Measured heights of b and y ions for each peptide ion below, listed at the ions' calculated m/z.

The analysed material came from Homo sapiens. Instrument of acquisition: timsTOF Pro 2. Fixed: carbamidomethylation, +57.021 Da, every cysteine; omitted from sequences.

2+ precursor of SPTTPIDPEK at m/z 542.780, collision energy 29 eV
• (286.1397 0.513) b_3
• (373.2082 0.658) y_3
• (387.1874 0.539) b_4
• (488.2351 0.470) y_4
• (601.3192 0.205) y_5
• (698.3719 1.000) y_6
• (712.3512 0.632) b_7
• (799.4196 0.564) y_7
• (900.4673 0.504) y_8
• (938.4465 0.350) b_9
• (997.5201 0.479) y_9

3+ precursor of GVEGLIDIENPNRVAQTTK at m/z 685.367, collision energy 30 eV
• (286.1397 0.175) b_3
• (343.1612 0.282) b_4
• (456.2453 0.365) b_5
• (548.3038 0.206) y_5
• (564.8096 0.460) y_10^2+
• (569.3293 0.302) b_6
• (629.3309 0.373) y_11^2+
• (684.3563 0.194) b_7
• (685.8730 0.286) y_12^2+
• (743.3864 0.810) y_13^2+
• (797.4404 0.099) b_8
• (799.9285 1.000) y_14^2+
• (856.4705 0.282) y_15^2+
• (884.9813 0.556) y_16^2+
• (949.5025 0.464) y_17^2+
• (1014.5691 0.163) y_9
• (1485.7656 0.202) y_13

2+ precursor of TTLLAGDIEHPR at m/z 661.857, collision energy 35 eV
• (203.1026 0.157) b_2
• (272.1717 0.161) y_2
• (316.1867 0.201) b_3
• (409.2306 0.099) y_3
• (429.2708 0.205) b_4
• (500.3079 0.022) b_5
• (538.2732 0.091) y_4
• (651.3573 0.133) y_5
• (672.3563 0.132) b_7
• (766.3842 0.177) y_6
• (785.4404 0.079) b_8
• (823.4057 0.504) y_7
• (894.4428 1.000) y_8
• (914.4829 0.055) b_9
• (1007.5269 0.345) y_9
• (1051.5419 0.018) b_10
• (1120.6110 0.139) y_10
• (1221.6586 0.082) y_11

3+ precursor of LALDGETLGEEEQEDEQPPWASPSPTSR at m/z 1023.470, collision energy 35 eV
• (460.2514 0.520) y_4
• (591.7988 1.000) y_11^2+
• (644.3362 0.598) y_6
• (655.8280 0.441) y_12^2+
• (700.3512 0.343) b_7
• (731.3682 0.529) y_7
• (802.4053 0.549) y_8
• (813.4352 0.412) b_8
• (870.4567 0.627) b_9
• (988.4847 0.235) y_9
• (999.4993 0.441) b_10
• (1035.4559 0.971) y_18^2+
• (1085.5375 0.098) y_10
• (1099.9773 0.196) y_19^2+
• (1128.5419 0.539) b_11
• (1182.5902 0.274) y_11
• (1257.5845 0.265) b_12
• (1629.7126 0.196) b_15

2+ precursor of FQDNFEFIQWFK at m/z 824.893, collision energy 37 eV
• (276.1343 0.706) b_2
• (391.1612 0.845) b_3
• (480.2605 0.496) y_3
• (505.2041 0.240) b_4
• (608.3191 0.938) y_4
• (652.2725 0.527) b_5
• (721.4032 0.791) y_5
• (781.3151 1.000) b_6
• (868.4716 0.644) y_6
• (928.3835 0.326) b_7
• (997.5142 0.473) y_7
• (1041.4677 0.465) b_8
• (1144.5826 0.163) y_8
• (1169.5262 0.318) b_9
• (1258.6255 0.310) y_9
• (1373.6525 0.248) y_10
• (1501.7111 0.380) y_11

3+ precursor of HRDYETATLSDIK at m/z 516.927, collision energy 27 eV
• (260.1969 0.292) y_2
• (294.1673 0.323) b_2
• (351.1537 0.631) b_5^2+
• (375.2238 0.277) y_3
• (401.6776 0.851) b_6^2+
• (437.1961 0.272) b_7^2+
• (462.2558 0.549) y_4
• (487.7200 0.482) b_8^2+
• (544.2620 0.615) b_9^2+
• (570.7928 0.318) y_10^2+
• (572.2576 0.169) b_4
• (575.3399 1.000) y_5
• (587.7780 0.426) b_10^2+
• (645.2915 0.359) b_11^2+
• (676.3876 0.379) y_6
• (701.3002 0.328) b_5
• (706.3568 0.308) y_12^2+
• (747.4247 0.595) y_7
• (802.3478 0.241) b_6
• (848.4724 0.390) y_8
• (873.3849 0.523) b_7
• (974.4326 0.287) b_8
• (1289.5757 0.241) b_11

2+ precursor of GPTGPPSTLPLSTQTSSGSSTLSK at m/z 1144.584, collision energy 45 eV
• (507.2562 1.000) b_6
• (695.3359 0.766) b_8
• (1018.5568 0.359) b_11
• (1082.5323 0.359) y_11
• (1480.7489 0.547) y_15

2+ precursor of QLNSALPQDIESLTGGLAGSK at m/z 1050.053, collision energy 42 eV
• (291.1663 0.312) y_3
• (443.2249 0.675) b_4
• (514.2620 1.000) b_5
• (532.3090 0.725) y_6
• (589.3304 0.788) y_7
• (627.3461 0.850) b_6
• (690.3781 0.712) y_8
• (852.4574 0.663) b_8
• (890.4942 0.325) y_10
• (1019.5367 0.700) y_11
• (1080.5684 0.462) b_10
• (1132.6208 0.413) y_12
• (1247.6478 0.600) y_13
• (1472.7592 0.750) y_15

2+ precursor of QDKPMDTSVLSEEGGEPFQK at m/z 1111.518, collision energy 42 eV
• (372.1878 0.400) b_3
• (762.3781 1.000) y_7
• (816.3557 0.600) b_7
• (1020.4633 0.662) y_9
• (1107.4952 0.800) y_10
• (1220.5793 0.938) y_11

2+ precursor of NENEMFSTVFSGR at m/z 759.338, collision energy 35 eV
• (244.0928 0.221) b_2
• (319.1725 0.342) y_3
• (358.1357 0.142) b_3
• (466.2408 0.469) y_4
• (487.1783 0.411) b_4
• (565.3093 0.147) y_5
• (618.2188 0.247) b_5
• (666.3569 0.216) y_6
• (753.3890 1.000) y_7
• (765.2872 0.263) b_6
• (852.3192 0.205) b_7
• (900.4574 0.347) y_8
• (1031.4979 0.126) y_9
• (1160.5405 0.053) y_10
• (1274.5834 0.279) y_11